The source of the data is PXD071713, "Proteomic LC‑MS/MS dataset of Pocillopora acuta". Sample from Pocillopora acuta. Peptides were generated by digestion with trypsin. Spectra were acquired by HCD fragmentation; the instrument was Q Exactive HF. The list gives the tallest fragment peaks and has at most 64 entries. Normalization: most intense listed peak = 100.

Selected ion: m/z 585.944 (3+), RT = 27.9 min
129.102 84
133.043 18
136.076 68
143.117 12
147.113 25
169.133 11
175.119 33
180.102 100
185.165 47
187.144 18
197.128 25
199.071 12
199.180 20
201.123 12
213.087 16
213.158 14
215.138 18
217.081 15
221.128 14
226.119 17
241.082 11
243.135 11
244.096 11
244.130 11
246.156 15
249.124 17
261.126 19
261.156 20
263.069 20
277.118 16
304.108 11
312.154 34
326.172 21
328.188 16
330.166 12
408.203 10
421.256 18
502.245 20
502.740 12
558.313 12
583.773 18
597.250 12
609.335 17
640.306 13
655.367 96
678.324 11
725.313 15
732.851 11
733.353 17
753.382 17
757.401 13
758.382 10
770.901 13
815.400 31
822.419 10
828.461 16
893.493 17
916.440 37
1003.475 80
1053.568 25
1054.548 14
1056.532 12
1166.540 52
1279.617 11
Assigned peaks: 655.367 y5; 1003.475 y8; 136.076 imm. Y; 1166.540 y9; 916.440 y7; 312.154 b3-CH4SO; 175.119 y1; 815.400 y6; 197.128 b2-CH4SO; 502.245 y8^2; 261.126 b2; 133.043 imm. C(cam); 421.256 y3; 583.773 y9^2; 328.188 y5^2; 558.313 y4; 330.166 DTL internal; 1279.617 y10; 408.203 y6^2
Best hit: LM[Oxidation]DTLYSTC[Carbamidomethyl]PHFVR (99%)
Monoisotopic mass: 1754.8120 Da | Bonds covered: 10 of 13 | From protein: Myosin motor domain-containing protein (pdam_00004233, A0A3M6UH47) | Residues: 645-658 | Observed mass: 1754.810 Da